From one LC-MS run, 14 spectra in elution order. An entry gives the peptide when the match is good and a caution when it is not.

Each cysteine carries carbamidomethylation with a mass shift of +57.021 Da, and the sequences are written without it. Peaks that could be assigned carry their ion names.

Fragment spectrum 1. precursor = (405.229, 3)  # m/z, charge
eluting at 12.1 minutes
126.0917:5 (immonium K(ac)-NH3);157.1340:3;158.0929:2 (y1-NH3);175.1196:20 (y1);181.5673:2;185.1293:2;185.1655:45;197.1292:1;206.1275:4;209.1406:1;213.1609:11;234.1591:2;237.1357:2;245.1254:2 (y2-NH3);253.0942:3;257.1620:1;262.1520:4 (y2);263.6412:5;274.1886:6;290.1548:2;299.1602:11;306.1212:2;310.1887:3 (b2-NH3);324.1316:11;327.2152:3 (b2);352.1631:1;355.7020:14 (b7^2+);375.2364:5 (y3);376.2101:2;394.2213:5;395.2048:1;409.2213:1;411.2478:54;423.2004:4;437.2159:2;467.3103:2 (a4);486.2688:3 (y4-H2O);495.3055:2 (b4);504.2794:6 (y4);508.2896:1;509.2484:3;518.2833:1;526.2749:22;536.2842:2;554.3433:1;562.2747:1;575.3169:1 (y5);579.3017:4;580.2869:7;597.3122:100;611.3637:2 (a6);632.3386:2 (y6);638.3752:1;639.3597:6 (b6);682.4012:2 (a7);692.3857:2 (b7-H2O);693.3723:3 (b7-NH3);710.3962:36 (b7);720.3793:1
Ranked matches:
  K[+42.0106]RPASGAEISR (confidence 0.99)
Monoisotopic mass: 1212.6575 Da
Intensity explained: 27%
Bond coverage: 8 of 10
Taxon: Saccharomyces cerevisiae
Peptide ends: one end was not made by the enzyme

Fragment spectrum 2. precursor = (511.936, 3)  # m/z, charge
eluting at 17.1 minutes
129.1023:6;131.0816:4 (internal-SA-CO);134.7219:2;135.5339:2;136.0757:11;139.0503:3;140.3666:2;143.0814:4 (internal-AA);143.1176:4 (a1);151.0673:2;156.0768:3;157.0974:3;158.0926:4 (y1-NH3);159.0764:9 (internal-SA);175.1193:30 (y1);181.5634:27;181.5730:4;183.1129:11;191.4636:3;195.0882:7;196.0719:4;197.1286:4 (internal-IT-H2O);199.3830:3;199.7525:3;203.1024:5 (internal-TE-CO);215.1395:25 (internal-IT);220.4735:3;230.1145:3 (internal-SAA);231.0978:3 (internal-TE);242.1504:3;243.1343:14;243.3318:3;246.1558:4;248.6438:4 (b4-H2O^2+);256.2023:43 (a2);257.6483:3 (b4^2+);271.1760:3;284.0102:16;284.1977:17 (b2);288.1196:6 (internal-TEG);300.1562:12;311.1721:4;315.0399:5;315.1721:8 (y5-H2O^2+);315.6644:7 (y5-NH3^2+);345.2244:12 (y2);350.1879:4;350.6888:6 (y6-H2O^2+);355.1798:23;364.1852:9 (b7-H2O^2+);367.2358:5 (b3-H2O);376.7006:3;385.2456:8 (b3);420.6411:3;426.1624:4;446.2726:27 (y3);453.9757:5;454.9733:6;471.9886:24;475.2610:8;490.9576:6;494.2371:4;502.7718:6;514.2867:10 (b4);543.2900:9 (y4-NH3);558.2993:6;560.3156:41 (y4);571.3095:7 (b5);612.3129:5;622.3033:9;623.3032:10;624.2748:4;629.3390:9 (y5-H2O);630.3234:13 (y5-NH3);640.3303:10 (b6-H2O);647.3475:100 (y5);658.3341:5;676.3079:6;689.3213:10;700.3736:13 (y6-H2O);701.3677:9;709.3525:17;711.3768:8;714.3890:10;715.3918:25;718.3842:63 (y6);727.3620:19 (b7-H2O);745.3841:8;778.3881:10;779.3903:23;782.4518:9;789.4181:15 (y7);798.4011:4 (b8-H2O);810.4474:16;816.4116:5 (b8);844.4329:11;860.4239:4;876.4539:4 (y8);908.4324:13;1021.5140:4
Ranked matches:
  K[+42.0106]ITEGSSAASNTK[+42.0106]R (confidence 0.75)
  another sequence or form (confidence 0.25)

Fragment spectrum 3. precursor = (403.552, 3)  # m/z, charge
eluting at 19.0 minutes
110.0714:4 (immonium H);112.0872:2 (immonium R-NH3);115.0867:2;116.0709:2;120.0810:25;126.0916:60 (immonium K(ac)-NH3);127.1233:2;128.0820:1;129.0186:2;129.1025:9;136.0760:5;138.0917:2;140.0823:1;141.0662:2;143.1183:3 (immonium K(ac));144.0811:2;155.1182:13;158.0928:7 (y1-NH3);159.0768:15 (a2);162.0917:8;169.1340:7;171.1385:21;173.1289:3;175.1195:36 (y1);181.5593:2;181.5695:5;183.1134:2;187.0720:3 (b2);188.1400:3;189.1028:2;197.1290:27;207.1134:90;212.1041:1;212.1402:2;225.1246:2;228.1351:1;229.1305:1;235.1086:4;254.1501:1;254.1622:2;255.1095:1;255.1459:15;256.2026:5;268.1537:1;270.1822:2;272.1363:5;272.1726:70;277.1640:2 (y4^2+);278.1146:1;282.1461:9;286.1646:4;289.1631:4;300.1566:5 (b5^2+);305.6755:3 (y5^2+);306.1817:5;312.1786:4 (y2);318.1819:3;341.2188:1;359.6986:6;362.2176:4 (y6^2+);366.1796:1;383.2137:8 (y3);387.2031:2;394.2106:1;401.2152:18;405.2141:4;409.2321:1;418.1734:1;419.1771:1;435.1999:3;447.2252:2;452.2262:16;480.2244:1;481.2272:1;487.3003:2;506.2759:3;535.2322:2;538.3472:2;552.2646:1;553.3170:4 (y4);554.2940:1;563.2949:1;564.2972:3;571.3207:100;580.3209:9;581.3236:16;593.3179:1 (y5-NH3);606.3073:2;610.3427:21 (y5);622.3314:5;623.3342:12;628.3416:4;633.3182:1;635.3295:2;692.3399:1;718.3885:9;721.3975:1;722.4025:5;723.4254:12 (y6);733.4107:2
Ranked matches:
  DAEK[+42.0106]LGK[+42.0106]AHR (confidence 0.85)
  another sequence or form (confidence 0.15)
Monoisotopic mass: 1207.6309 Da
Intensity explained: 24%
Bond coverage: 7 of 9
Taxon: Saccharomyces cerevisiae

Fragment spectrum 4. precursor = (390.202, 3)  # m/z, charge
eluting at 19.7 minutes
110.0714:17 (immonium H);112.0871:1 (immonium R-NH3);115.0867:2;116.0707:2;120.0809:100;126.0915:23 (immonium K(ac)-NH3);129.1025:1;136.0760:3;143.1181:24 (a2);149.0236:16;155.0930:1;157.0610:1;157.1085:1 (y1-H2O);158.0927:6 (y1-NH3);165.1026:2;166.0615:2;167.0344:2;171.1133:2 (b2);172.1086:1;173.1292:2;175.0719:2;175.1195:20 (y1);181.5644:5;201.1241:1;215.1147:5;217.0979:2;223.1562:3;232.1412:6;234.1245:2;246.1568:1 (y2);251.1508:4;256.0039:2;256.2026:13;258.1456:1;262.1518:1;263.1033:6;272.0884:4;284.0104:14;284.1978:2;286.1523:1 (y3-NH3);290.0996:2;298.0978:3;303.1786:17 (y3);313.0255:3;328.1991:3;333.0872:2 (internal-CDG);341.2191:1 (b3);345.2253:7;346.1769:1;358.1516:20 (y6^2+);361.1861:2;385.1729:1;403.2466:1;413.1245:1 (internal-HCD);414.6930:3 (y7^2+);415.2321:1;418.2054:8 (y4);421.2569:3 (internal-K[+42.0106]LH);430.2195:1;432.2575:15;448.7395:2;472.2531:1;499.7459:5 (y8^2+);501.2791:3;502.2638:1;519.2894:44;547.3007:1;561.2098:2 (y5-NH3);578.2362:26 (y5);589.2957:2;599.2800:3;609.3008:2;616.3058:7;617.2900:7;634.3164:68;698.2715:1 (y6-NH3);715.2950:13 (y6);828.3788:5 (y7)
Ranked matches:
  GLK[+42.0106]LHCDGAR (confidence 0.99)
Monoisotopic mass: 1167.5819 Da
Intensity explained: 35%
Bond coverage: 8 of 9
Taxon: Saccharomyces cerevisiae
Peptide ends: one end was not made by the enzyme

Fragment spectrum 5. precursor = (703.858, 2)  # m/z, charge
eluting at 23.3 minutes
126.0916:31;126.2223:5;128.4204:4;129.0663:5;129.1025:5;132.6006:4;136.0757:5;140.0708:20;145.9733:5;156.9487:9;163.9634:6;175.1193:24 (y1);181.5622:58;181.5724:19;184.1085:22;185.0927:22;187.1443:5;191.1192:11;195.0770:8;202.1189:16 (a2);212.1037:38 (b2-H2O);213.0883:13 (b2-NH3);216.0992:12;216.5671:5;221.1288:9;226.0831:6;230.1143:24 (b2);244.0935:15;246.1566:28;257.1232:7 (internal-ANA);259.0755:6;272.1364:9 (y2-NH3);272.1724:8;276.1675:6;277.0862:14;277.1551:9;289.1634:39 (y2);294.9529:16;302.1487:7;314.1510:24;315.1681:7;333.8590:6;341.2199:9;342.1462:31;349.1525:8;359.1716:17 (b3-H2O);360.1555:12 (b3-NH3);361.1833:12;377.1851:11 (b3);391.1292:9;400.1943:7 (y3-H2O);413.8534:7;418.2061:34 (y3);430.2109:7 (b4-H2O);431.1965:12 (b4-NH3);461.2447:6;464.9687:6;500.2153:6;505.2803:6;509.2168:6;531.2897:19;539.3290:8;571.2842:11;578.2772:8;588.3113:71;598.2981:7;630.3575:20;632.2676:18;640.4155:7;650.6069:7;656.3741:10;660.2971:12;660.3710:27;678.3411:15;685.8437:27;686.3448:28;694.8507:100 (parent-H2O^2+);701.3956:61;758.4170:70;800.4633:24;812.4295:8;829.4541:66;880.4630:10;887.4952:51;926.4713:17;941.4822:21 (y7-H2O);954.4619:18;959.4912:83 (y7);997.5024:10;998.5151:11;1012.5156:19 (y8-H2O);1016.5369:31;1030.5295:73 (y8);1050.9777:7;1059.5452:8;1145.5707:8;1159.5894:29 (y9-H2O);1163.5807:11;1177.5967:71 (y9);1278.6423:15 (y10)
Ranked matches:
  QTFANAKK[+100.0160]ENR (confidence 0.45)
  QTFANAK[+100.0160]KENR (confidence 0.40)
Taxon: Saccharomyces cerevisiae

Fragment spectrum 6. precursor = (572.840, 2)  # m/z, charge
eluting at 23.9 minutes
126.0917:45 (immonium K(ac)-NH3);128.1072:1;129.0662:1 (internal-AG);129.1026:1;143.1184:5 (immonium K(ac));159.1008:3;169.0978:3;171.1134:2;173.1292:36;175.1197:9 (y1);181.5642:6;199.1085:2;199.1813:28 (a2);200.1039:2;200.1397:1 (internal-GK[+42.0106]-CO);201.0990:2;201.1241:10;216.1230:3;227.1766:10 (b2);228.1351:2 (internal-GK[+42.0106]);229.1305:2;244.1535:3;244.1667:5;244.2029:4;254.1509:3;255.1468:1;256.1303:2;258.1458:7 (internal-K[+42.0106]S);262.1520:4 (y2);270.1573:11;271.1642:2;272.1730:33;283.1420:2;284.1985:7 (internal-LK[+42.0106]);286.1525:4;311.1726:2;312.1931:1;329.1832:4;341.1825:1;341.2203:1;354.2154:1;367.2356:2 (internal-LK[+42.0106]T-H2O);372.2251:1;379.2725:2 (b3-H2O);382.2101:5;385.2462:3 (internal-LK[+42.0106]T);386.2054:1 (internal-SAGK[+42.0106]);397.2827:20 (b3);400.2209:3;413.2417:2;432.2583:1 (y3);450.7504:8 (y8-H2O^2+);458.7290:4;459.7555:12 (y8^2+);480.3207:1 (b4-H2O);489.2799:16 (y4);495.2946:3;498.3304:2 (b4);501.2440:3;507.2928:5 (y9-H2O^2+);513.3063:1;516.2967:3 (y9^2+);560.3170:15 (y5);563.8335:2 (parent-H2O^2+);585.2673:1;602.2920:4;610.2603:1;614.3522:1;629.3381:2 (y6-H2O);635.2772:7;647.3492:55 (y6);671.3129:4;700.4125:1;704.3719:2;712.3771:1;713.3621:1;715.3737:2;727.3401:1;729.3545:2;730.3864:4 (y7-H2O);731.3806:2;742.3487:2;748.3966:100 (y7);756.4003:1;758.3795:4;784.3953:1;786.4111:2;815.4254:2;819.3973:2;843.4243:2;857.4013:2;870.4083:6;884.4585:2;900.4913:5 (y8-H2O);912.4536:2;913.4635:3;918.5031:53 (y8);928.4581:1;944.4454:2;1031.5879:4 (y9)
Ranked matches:
  LLK[+42.0106]TSAGK[+42.0106]SR (confidence 0.90)
Monoisotopic mass: 1143.6612 Da
Intensity explained: 65%
Bond coverage: 9 of 9
Taxon: Saccharomyces cerevisiae

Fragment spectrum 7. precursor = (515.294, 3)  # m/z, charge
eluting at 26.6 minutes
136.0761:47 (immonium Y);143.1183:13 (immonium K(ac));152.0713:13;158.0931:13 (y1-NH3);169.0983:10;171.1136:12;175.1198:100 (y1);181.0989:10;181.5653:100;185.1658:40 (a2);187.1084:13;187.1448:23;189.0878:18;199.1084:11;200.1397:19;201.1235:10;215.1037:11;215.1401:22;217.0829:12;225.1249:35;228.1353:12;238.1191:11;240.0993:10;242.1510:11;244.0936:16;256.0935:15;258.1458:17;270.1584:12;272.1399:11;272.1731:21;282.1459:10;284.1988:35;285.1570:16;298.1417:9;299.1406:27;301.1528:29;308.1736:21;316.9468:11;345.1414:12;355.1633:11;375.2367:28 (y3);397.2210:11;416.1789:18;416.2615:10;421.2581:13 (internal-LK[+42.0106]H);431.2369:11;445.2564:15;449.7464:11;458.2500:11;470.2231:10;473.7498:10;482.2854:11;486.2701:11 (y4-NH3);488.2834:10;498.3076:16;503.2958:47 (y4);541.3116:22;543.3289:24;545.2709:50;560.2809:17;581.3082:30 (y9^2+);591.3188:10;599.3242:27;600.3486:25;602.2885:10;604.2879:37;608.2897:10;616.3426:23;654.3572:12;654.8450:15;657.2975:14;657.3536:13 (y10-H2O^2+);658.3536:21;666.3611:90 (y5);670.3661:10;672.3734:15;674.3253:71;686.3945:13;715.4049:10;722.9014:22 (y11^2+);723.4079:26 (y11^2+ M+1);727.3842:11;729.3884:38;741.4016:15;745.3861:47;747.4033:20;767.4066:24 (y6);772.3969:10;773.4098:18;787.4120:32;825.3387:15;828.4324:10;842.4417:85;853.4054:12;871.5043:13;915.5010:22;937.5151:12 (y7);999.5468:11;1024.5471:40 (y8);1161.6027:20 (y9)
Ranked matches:
  VLK[+42.0106]HSK[+42.0106]TYQSIR (confidence 0.85)
  another sequence or form (confidence 0.15)
Monoisotopic mass: 1542.8518 Da
Intensity explained: 27%
Bond coverage: 9 of 11
Taxon: Saccharomyces cerevisiae

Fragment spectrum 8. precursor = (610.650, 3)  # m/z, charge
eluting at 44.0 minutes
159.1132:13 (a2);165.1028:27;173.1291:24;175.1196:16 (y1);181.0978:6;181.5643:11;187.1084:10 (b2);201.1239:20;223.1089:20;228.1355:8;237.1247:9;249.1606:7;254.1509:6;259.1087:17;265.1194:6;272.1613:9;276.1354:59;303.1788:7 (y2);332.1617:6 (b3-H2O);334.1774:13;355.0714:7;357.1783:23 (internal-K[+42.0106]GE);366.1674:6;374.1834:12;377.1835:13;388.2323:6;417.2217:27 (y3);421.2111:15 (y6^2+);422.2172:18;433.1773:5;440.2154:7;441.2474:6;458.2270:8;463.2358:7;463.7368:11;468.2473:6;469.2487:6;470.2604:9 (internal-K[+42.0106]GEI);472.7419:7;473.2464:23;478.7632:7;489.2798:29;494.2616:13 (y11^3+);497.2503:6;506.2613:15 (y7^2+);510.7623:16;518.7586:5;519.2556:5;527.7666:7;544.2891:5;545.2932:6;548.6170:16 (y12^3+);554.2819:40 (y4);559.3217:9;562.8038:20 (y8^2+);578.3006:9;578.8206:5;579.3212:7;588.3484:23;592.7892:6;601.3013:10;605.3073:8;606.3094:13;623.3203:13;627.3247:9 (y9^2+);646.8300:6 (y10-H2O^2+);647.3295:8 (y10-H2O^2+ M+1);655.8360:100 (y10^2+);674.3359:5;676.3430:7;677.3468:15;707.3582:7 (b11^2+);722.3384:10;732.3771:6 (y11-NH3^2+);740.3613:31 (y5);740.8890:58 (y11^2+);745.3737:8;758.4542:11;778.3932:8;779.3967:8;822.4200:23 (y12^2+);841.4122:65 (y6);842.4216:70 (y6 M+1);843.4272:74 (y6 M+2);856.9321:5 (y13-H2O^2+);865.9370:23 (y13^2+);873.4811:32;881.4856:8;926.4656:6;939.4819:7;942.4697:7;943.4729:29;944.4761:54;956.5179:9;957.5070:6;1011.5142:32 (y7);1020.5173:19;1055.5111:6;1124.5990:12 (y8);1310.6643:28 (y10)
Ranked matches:
  VSYK[+42.0106]GEIK[+42.0106]TWHNQR (confidence 0.90)
Monoisotopic mass: 1828.9220 Da
Intensity explained: 48%
Bond coverage: 13 of 13
Taxon: Saccharomyces cerevisiae

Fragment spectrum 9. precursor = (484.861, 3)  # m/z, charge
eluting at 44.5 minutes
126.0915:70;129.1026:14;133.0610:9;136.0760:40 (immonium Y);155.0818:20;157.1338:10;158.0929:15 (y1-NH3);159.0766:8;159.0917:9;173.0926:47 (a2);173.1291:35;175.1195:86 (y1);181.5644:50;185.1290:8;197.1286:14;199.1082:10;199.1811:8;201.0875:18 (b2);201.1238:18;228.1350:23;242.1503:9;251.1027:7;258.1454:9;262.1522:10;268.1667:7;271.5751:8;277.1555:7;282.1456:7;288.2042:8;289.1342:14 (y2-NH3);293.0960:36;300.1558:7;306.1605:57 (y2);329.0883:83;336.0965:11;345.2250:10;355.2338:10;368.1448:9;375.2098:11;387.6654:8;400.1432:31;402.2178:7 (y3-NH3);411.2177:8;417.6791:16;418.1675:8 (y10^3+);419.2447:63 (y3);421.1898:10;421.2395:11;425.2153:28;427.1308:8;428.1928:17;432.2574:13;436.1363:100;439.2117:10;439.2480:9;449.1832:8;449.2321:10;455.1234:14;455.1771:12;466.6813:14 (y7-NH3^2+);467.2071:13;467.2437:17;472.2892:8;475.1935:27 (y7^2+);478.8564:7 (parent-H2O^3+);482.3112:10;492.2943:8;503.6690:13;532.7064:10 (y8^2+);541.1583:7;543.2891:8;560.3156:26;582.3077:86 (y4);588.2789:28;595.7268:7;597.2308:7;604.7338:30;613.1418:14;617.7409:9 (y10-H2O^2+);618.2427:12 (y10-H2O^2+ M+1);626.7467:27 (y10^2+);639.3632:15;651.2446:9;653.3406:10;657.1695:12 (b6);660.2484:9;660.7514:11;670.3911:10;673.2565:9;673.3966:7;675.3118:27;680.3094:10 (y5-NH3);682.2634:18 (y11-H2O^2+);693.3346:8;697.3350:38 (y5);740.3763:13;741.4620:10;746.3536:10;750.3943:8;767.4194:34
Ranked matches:
  AESTDDVDYIMR and a calcium ion in place of two protons (+37.947 Da), position not fixed by the fragments (confidence 0.90)
Taxon: Saccharomyces cerevisiae

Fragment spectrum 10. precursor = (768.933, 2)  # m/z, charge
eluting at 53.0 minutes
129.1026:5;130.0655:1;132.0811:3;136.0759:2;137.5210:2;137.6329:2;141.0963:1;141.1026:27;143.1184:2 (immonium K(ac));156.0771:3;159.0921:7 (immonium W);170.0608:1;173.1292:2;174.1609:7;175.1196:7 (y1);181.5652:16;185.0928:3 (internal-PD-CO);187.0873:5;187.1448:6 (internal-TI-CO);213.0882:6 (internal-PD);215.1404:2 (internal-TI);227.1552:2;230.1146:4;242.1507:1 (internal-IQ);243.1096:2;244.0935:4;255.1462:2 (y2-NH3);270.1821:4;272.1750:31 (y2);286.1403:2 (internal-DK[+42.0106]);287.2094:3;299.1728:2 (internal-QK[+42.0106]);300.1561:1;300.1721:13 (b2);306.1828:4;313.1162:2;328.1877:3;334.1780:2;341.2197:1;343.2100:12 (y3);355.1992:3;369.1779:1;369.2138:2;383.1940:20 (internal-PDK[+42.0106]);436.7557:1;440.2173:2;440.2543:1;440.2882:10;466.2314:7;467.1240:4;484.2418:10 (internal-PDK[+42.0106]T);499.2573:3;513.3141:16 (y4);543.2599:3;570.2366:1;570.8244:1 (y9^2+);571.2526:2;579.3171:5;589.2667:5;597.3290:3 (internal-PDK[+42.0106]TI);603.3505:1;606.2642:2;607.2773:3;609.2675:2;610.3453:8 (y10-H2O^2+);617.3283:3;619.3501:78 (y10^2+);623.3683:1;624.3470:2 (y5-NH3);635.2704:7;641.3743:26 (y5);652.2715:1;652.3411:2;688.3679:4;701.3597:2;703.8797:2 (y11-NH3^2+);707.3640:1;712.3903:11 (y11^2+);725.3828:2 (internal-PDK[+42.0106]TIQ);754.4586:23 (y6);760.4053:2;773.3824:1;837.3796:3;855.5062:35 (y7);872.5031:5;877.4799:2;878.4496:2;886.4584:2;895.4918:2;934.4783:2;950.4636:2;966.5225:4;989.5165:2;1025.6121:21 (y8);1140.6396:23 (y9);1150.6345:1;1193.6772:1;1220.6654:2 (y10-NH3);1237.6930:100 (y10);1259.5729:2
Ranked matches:
  IWPDK[+42.0106]TIQK[+42.0106]APR (confidence 0.90)
Monoisotopic mass: 1535.8460 Da
Intensity explained: 68%
Bond coverage: 11 of 11
Taxon: Saccharomyces cerevisiae

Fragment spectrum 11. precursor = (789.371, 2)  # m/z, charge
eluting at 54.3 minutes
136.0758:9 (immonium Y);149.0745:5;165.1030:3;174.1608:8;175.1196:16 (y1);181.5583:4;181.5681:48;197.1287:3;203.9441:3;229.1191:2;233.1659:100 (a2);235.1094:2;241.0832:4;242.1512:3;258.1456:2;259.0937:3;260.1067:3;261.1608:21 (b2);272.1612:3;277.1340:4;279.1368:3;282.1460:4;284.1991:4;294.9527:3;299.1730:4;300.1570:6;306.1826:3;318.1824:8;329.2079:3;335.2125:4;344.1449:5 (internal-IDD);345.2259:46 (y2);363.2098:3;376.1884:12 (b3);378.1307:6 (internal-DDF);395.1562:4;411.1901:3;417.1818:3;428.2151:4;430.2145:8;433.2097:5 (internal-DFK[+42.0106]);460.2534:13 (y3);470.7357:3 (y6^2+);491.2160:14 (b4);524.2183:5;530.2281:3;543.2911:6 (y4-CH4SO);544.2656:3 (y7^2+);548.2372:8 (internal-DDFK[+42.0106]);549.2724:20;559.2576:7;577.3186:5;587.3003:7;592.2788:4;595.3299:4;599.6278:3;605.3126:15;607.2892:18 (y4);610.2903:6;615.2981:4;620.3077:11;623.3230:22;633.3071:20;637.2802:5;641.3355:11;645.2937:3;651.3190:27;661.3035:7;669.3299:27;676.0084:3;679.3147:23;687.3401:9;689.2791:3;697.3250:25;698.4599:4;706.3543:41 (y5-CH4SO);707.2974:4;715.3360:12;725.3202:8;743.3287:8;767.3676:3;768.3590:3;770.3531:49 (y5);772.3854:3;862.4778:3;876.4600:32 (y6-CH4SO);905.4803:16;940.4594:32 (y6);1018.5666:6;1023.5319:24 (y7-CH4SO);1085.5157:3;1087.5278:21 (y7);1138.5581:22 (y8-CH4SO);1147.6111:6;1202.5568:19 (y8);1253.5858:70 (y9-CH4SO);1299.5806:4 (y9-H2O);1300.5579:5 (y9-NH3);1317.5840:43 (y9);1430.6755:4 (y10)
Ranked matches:
  FIDDFK[+42.0106]YM[+15.9949]DK[+42.0106]R (confidence 0.90)
Monoisotopic mass: 1576.7232 Da
Intensity explained: 55%
Bond coverage: 10 of 10
Taxon: Saccharomyces cerevisiae

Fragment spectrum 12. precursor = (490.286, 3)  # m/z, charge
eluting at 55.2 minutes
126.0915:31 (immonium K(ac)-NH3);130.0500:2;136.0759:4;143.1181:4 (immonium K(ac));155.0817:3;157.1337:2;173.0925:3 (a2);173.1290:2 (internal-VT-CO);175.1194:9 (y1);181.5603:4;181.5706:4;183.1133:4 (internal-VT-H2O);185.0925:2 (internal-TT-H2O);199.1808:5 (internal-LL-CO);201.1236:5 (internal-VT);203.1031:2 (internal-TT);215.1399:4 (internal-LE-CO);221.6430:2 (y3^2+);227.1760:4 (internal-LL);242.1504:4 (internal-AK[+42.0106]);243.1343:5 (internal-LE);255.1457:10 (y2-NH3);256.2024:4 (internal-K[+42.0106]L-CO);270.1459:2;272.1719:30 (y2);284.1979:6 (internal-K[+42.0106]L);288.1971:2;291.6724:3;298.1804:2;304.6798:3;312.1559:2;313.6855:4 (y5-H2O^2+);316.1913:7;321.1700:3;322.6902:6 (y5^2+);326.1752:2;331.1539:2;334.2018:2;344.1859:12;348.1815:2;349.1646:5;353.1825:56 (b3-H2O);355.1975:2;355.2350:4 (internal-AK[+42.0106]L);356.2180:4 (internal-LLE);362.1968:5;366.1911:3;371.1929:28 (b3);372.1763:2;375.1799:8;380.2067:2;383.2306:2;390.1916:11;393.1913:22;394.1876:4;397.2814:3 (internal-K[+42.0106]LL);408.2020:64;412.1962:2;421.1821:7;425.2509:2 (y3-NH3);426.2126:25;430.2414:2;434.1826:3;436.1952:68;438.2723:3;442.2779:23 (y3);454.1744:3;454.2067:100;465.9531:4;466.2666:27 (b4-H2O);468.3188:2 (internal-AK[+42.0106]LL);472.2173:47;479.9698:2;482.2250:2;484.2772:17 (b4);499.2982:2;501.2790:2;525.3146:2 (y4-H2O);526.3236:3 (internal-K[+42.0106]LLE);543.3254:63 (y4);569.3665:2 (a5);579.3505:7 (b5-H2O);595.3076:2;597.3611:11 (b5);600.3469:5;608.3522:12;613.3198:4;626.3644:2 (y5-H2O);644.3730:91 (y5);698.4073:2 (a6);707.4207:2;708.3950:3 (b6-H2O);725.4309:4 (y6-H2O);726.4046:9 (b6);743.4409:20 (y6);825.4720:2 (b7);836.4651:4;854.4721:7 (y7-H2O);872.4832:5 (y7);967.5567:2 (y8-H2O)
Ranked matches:
  EAK[+42.0106]LLEVTTK[+42.0106]PR (confidence 0.90)
Monoisotopic mass: 1467.8297 Da
Intensity explained: 53%
Bond coverage: 9 of 11
Taxon: Saccharomyces cerevisiae

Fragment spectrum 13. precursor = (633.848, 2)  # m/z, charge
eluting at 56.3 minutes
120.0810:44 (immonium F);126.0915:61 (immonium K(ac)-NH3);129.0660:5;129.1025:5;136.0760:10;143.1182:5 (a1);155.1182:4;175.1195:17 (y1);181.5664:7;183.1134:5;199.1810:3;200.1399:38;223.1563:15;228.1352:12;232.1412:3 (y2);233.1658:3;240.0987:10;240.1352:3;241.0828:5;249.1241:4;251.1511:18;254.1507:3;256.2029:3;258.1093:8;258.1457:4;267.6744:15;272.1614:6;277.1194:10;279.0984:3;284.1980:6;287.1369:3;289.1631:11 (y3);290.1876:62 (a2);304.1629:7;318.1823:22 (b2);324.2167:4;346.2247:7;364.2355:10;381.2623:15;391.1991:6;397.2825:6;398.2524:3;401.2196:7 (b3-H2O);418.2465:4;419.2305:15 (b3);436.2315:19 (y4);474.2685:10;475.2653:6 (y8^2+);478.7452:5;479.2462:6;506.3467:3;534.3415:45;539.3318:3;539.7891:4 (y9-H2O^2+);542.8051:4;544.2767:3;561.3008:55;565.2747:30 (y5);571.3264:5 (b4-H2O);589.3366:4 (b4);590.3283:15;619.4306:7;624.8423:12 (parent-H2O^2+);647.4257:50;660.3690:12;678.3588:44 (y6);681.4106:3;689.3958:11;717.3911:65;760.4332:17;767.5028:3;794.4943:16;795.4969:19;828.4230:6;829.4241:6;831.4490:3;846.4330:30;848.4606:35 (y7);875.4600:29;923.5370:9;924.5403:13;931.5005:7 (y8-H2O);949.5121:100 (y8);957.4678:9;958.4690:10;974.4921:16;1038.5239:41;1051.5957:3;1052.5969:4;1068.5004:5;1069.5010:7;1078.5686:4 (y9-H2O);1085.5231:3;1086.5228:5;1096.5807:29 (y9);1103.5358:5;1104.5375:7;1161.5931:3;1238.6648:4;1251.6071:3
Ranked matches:
  K[+42.0106]FTK[+42.0106]LEFGGR (confidence 0.90)
Monoisotopic mass: 1265.6768 Da
Intensity explained: 39%
Bond coverage: 9 of 9
Taxon: Saccharomyces cerevisiae

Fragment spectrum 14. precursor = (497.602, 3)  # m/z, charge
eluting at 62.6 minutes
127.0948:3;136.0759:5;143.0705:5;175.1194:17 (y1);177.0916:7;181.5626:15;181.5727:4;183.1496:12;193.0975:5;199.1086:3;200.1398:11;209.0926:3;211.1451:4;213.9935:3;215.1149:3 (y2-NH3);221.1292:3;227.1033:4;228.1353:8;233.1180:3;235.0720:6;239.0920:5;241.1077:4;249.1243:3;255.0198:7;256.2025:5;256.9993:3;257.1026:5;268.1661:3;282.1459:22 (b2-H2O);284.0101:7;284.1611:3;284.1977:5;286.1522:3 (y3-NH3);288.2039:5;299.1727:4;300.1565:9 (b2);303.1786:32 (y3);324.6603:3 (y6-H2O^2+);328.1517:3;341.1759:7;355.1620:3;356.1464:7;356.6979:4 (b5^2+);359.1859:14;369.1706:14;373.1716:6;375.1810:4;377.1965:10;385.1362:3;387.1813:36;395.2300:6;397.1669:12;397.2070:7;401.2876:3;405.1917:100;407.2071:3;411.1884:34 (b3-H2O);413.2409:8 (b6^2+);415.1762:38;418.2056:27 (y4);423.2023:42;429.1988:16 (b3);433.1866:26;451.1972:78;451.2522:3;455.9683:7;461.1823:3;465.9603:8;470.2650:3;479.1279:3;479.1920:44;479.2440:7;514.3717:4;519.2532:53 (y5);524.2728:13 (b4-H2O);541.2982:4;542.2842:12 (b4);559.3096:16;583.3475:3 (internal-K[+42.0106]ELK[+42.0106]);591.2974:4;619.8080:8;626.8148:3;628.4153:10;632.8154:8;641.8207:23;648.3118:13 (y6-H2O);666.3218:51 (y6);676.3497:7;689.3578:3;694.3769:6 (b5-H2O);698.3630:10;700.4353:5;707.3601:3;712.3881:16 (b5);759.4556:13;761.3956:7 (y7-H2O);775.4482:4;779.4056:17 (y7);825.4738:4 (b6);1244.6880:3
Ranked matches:
  EK[+42.0106]ELK[+42.0106]IFTDAGR (confidence 0.80)
  another sequence or form (confidence 0.20)

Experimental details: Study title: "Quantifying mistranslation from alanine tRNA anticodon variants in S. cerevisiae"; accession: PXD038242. The sample is from Saccharomyces cerevisiae. Conditions of this sample: material: cells; medium: medium lacking leucine and uracil. Proteolysis was carried out with trypsin. Tandem mass spectra were obtained on Orbitrap Eclipse by means of HCD fragmentation.